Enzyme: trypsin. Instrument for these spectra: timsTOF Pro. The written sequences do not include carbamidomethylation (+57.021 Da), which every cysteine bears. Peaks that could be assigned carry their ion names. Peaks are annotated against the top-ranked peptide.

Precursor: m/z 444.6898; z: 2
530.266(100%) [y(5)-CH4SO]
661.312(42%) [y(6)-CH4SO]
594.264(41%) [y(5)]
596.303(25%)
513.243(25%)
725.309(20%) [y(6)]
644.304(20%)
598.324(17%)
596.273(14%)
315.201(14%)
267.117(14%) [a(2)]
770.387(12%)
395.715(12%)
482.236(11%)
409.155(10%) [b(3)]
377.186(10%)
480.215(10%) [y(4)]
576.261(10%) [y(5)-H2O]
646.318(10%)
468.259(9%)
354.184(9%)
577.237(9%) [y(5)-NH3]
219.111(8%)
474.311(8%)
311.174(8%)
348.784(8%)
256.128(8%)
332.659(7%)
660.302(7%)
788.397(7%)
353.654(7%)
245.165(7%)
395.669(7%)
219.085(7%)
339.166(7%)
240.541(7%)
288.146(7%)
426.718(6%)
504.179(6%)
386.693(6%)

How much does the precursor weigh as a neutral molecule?
Mass (neutral) 887.365 Da, computed as (m/z − 1.00728) × 2.

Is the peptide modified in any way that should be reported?
Yes, list oxidation on M4.

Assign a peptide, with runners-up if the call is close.
* YMNM(ox)TGR - 0.99

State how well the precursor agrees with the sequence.
That is an error of +2.3 ppm, since the calculated m/z is 444.6888.